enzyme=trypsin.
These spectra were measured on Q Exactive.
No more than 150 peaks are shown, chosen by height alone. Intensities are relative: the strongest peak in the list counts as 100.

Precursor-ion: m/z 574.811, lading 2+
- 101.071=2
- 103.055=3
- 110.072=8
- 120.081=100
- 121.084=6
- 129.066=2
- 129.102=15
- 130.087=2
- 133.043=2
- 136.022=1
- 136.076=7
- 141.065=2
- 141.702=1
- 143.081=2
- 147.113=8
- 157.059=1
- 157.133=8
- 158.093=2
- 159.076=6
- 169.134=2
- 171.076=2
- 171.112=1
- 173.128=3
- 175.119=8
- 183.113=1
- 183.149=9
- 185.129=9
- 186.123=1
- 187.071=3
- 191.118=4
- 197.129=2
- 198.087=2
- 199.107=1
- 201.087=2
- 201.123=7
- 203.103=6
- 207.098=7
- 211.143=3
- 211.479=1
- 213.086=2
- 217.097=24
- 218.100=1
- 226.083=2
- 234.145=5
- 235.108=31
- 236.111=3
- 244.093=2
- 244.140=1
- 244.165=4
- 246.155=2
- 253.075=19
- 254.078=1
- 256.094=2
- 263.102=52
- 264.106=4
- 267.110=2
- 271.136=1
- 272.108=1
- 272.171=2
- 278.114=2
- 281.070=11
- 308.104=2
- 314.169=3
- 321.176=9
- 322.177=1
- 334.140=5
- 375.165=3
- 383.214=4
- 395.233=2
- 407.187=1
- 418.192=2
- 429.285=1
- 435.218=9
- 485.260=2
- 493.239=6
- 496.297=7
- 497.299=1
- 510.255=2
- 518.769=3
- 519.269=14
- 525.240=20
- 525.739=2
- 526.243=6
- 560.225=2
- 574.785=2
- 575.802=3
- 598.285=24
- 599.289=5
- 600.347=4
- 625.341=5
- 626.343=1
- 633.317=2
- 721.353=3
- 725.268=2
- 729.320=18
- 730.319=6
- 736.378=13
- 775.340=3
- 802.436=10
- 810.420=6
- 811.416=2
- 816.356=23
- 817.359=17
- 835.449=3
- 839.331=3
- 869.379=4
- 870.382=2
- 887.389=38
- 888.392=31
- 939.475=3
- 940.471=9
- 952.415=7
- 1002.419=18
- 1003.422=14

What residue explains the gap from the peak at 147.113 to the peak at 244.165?
Gap: 97.052 | Match: proline (P) | Residue mass: 97.053

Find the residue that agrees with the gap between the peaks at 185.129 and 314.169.
The gap equals 129.040 and corresponds to glutamate (E), which has a residue mass of 129.043.

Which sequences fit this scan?
- LAEVC[Carbamidomethyl]FGKPK: 98%

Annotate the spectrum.
120.081 immonium F, 129.102 y1-H2O, 736.378 y6, 185.129 b2, 147.113 y1, 157.133 a2, 121.084 immonium F iso1, 493.239 b9-NH3(2+), 244.165 y2, 835.449 y7, 314.169 b3, 130.087 y1-NH3, 133.043 immonium C(cam), 395.233 b4-H2O, 429.285 y4
Probable co-eluting peptide: FDASMYNSSK (2+, m/z 575.25): 234.145 y2, 263.102 b2, 321.176 y3, 334.140 b3, 435.218 y4, 598.285 y5, 729.320 y6, 816.356 y7, 887.389 y8, 1002.419 y9